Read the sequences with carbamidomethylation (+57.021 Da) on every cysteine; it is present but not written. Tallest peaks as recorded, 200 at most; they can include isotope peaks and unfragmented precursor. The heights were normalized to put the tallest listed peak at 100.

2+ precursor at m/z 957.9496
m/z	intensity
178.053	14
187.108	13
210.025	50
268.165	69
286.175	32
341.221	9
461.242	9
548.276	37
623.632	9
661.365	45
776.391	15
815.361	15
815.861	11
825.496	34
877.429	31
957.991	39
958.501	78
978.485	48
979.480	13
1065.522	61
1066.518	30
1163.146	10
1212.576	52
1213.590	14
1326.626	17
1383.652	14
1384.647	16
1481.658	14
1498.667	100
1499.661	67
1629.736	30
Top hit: VSVMDGNFSTTDLSTGQR
Estimated probability: 99%
Modified residues: none
Calculated monoisotopic mass: 1913.8789 Da
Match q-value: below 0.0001
Protein match: Pyoverdine biosynthesis protein PvdE (pvdE, Q9I183)
Position in protein: 453-470
Species: Pseudomonas aeruginosa
Measured neutral mass: 1913.885 Da
Order not shown by the fragments: V1-S2, T15-R18
Fragment ions: b2 = 187.11, b3-H2O = 268.17, b3 = 286.18, y4 = 461.24, y5 = 548.28, y6 = 661.37, y7 = 776.39, y15++ = 815.36, y15++ M+1 = 815.86, y8 = 877.43, y9 = 978.49, y9 M+1 = 979.48, y10 = 1065.52, y10 M+1 = 1066.52, y11 = 1212.58, y12 = 1326.63, y13 = 1383.65, y13 M+1 = 1384.65, y14-NH3 = 1481.66, y14 = 1498.67, y14 M+1 = 1499.66, y15 = 1629.74

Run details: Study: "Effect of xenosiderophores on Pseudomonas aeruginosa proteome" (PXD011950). Taxon: Pseudomonas aeruginosa PAO1. The digesting enzyme was trypsin. Mass spectrometer used: Q Exactive.